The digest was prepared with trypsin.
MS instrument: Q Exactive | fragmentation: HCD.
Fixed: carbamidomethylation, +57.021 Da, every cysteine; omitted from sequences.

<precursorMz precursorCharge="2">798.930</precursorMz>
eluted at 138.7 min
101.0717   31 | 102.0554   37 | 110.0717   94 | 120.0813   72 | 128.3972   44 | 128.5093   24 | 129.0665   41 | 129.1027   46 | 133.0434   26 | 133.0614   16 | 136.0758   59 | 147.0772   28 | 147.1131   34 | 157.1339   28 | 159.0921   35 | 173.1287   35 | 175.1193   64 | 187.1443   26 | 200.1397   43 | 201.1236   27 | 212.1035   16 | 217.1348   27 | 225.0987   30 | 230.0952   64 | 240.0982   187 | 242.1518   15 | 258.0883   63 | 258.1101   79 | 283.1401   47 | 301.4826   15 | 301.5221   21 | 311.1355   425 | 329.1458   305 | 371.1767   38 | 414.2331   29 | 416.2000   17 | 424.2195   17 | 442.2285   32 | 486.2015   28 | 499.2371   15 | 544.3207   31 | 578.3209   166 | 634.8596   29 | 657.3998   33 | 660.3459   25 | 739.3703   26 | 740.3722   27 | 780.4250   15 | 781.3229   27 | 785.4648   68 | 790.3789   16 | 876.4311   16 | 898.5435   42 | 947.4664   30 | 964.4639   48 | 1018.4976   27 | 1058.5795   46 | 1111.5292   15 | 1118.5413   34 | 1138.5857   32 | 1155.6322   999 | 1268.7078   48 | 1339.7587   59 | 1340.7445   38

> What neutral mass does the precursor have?
(m/z − 1.00728) × 2 = 1595.845 Da.

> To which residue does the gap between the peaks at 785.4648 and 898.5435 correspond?
The gap equals 113.0787 and corresponds to leucine or isoleucine (L/I), which has a residue mass of 113.0841.

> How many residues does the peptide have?
The peptide has 13 residues.

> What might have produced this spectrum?
EQALPCIQIQLQR
Confidence in the match: 99%
Alternatives: n/a

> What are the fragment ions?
{"101.07": "imm. Q", "102.06": "a1", "133.04": "imm. C(cam)", "175.12": "y1", "240.10": "b2-H2O", "242.15": "int. IQ", "258.11": "b2", "311.14": "b3-H2O", "329.15": "b3", "371.18": "int. LPC", "414.23": "a4", "424.22": "b4-H2O", "442.23": "b4", "499.24": "int. PCIQ", "544.32": "y4", "578.32": "y9++", "634.86": "y10++", "657.40": "y5", "740.37": "int. PCIQIQ", "785.46": "y6", "898.54": "y7", "1058.58": "y8", "1138.59": "y9-NH3", "1155.63": "y9", "1268.71": "y10", "1339.76": "y11"}

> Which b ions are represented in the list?
b2, b3 and b4.

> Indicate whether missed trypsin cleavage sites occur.
No.